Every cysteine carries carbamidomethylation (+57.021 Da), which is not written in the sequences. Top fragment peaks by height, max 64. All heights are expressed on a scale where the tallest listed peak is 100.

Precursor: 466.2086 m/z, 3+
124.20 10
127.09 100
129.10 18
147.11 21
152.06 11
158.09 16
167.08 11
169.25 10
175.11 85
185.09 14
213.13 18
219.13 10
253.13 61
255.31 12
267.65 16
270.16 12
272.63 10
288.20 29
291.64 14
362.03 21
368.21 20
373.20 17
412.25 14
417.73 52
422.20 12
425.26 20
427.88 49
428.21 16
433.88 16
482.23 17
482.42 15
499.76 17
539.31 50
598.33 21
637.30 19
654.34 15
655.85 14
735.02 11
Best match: RS(+79.97)FNGTDNHIR
Match probability: 95%
Elemental formula: C54H86N21O21P; Calculated monoisotopic mass: 1395.6045 Da; Error: -0.4 ppm; Backbone bonds with an ion: 4 of 10; Source protein: Protein FAM83B (FAM83B, Q5T0W9); Position in protein: 465-475; Organism: Homo sapiens; Observed mass: 1395.604 Da
Peak identities:
288.20 y2
425.26 y3
213.13 y3^2
539.31 y4
270.16 y4^2
654.34 y5
158.09 y1-NH3
637.30 y5-NH3
373.20 b3-H3PO4
272.63 b5-H3PO4^2

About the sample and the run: Species: Homo sapiens. Recorded for this sample: material: cancer cell line. Enzyme used for proteolysis: trypsin. Instrument for these spectra: Q Exactive Plus.